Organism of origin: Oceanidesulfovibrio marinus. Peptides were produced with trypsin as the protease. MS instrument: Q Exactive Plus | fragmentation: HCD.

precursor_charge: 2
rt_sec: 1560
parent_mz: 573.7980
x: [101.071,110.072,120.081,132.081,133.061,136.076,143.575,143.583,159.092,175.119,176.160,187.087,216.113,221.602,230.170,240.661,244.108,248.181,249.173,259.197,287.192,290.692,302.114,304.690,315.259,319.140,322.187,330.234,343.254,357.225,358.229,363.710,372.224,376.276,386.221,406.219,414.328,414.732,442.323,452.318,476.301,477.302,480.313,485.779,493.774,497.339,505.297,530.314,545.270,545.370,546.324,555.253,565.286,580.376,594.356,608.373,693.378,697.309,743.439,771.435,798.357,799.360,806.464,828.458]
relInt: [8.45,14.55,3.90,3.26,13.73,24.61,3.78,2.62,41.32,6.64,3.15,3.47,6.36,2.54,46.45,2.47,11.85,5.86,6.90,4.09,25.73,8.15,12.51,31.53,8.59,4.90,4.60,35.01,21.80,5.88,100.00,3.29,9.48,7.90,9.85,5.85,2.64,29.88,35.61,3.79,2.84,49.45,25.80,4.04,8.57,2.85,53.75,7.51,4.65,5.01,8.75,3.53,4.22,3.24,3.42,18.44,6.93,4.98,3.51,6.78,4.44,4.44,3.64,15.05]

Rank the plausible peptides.
  (+229.16)-LHQYGWN (98%)

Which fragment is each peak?
y1 = 133.061, y2 = 319.140, b1 = 343.254, b2 = 480.313, b3 = 608.373, b4 = 771.435, b4++ = 386.221, b5 = 828.458, b5++ = 414.732, y2-NH3 = 302.114, b5-NH3++ = 406.219, a1 = 315.259, a2 = 452.318, a3 = 580.376, a4 = 743.439, p-NH3++ = 565.286, Q immonium = 101.071, H immonium = 110.072, Y immonium = 136.076, W immonium = 159.092, cleaved tag = 230.170